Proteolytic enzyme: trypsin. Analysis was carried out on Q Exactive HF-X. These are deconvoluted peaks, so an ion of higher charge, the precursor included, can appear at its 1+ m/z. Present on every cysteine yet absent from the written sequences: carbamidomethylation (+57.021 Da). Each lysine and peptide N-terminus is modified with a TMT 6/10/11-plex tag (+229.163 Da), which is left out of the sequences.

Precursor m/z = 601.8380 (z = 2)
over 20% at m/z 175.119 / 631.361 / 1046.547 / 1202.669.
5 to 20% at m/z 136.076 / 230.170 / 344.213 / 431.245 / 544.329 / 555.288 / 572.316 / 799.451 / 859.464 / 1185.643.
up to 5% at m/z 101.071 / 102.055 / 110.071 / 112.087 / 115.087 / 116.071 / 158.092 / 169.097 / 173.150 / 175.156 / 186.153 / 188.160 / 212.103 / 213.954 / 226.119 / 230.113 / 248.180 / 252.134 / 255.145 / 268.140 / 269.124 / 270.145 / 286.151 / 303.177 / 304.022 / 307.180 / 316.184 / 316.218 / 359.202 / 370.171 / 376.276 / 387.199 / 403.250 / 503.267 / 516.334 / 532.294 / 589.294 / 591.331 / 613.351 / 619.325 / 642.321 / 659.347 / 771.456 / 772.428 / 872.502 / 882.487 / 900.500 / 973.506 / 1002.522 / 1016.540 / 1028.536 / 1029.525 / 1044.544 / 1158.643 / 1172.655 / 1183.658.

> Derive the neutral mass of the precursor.
Mass (neutral) 1201.661 Da, computed as (m/z − 1.00728) × 2.

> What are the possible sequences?
NSLSPATQR [0.99]

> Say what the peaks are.
101.07  imm Q
112.09  imm R-NH3
158.09  y1-NH3
175.12  y1
230.17  tag ion
252.13  int PAT-H2O
270.15  int PAT
286.15  y2-NH3
303.18  y2
316.22  a1
344.21  b1
387.20  y3-NH3
403.25  a2
431.25  b2
516.33  a3
544.33  b3
555.29  y5-NH3
572.32  y5
613.35  b4-H2O
631.36  b4
642.32  y6-NH3
659.35  y6
771.46  a6
772.43  y7
799.45  b6
859.46  y8
872.50  a7
882.49  b7-H2O
900.50  b7
1202.67  p

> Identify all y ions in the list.
y1, y2, y5, y6, y7 and y8.

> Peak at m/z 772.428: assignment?
m/z 772.428 is identified as y7, representing the last 7 residues (LSPATQR), charge 1+.